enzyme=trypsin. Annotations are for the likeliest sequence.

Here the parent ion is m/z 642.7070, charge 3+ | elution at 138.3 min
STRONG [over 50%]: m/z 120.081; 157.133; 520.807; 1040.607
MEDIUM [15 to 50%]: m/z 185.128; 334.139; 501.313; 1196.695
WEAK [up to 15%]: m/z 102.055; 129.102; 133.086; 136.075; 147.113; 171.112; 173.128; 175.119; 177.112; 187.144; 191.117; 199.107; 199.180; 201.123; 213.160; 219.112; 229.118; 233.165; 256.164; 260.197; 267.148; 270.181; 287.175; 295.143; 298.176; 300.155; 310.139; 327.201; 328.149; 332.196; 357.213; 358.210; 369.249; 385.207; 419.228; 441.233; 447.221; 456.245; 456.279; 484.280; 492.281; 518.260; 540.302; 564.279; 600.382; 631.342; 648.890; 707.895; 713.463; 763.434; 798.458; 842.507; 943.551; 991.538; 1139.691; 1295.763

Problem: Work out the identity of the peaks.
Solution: y1 = 175.119 | y4 = 501.313 | y5 = 600.382 | y6 = 713.463 | y7 = 842.507 | y8 = 943.551 | y9 = 1040.607 | y9^2 = 520.807 | y11 = 1196.695 | y12 = 1295.763 | b2 = 185.128 | b3 = 332.196 | b5 = 518.260 | b6 = 631.342 | a2 = 157.133 | internal PT-CO = 171.112 | internal FA-CO = 191.117 | internal PT = 199.107 | internal DI-CO = 201.123 | internal IV = 213.160 | internal FA = 219.112 | internal DI = 229.118 | internal VGV = 256.164 | internal IVG = 270.181 | internal VPT = 298.176 | internal ADI = 300.155 | internal PTE-H2O = 310.139 | internal PTK = 327.201 | internal PTE = 328.149 | internal FAD = 334.139 | internal IVGV = 369.249 | internal DIVG = 385.207 | internal PTEL = 441.233 | internal IFAD = 447.221 | internal PTELV = 540.302 | imm(E) = 102.055 | imm(F) = 120.081

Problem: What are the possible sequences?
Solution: AIFADIVGVPTELVPTKR (firm, 99%)

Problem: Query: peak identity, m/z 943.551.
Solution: m/z 943.551 is labelled y8, which refers to the last 8 residues (TELVPTKR), charge 1+.

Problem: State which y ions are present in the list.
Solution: y1, y4, y5, y6, y7, y8, y9, y11 and y12.